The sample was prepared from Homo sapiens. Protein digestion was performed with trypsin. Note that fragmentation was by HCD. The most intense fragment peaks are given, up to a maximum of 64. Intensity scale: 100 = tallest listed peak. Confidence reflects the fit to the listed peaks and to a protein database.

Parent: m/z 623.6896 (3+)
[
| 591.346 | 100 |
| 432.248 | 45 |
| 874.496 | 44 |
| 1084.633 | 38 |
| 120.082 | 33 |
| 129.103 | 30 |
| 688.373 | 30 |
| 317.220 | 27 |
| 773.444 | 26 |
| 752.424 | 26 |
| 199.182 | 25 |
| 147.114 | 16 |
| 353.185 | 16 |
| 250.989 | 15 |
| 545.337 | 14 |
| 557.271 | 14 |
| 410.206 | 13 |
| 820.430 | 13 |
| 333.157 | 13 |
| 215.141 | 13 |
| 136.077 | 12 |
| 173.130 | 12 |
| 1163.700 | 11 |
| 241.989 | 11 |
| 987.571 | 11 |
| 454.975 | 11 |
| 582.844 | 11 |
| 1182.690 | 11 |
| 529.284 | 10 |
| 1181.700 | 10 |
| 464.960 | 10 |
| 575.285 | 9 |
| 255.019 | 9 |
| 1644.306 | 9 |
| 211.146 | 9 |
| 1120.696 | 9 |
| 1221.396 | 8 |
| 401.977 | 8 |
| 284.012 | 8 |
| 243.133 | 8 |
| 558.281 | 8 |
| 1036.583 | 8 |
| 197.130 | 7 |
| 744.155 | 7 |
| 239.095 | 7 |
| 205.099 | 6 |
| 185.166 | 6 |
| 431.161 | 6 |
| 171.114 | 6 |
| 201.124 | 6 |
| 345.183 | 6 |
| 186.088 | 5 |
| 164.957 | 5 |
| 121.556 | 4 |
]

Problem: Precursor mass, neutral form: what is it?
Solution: 1868.047 Da [(m/z − 1.00728) × 3].

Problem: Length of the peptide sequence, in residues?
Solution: 17 residues long.

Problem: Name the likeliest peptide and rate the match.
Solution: {"ELQGFIPPLTDLLN(deam)GLK": "99%"}

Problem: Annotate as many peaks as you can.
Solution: 120.082 [imm F]; 129.103 [y1-18]; 147.114 [y1]; 171.114 [internal-GL]; 186.088 [internal-QG]; 205.099 [internal-GF]; 211.146 [internal-IP]; 215.141 [a2]; 243.133 [b2]; 317.220 [y3]; 333.157 [internal-QGF]; 353.185 [b3-18]; 410.206 [b4-18]; 432.248 [y4]; 545.337 [y5]; 557.271 [b5-18]; 575.285 [b5]; 591.346 [y11^2]; 688.373 [b6]; 773.444 [y7]; 874.496 [y8]; 987.571 [y9]; 1084.633 [y10]; 1181.700 [y11]

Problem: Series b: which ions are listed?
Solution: b2, b5 and b6.

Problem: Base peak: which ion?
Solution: The signal at m/z 591.346 is annotated y11^2: the last 11 residues (PPLTDLLNGLK), charge 2+.